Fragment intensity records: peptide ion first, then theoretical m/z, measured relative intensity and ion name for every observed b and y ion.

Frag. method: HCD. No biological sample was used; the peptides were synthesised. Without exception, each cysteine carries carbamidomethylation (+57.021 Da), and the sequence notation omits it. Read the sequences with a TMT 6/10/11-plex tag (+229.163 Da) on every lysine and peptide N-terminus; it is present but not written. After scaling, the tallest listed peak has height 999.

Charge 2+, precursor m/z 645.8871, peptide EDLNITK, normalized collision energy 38
359.213 370 b1
376.276 490 y1
474.240 999 b2
477.323 509 y2
587.324 190 b3
590.407 170 y3
701.367 460 b4
704.450 160 y4
814.451 160 b5
817.534 180 y5
915.498 70 b6
932.561 90 y6

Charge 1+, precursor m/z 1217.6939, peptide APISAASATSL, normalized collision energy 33
301.207 999 b1
398.260 240 b2
511.344 549 b3
598.376 490 b4
669.413 739 b5
740.450 819 b6
827.482 659 b7
898.520 569 b8
917.494 210 y10
999.567 410 b9
1086.599 200 b10

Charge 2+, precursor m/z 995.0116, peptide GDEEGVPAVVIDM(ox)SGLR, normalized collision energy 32
175.119 176 y1
287.192 59 b1
345.224 59 y3
402.219 470 b2
432.257 59 y4
503.273 59 y9^2+
531.261 176 b3
579.292 294 y5
660.304 294 b4
717.325 353 b5
816.394 999 b6
984.484 118 b8
1083.552 118 b9
1173.630 235 y11
1182.620 59 b10
1410.731 118 b12

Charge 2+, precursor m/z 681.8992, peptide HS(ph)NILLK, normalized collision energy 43
367.229 519 b1
376.276 999 y1
489.360 569 y2
602.444 470 y3
715.528 110 y4
829.571 90 y5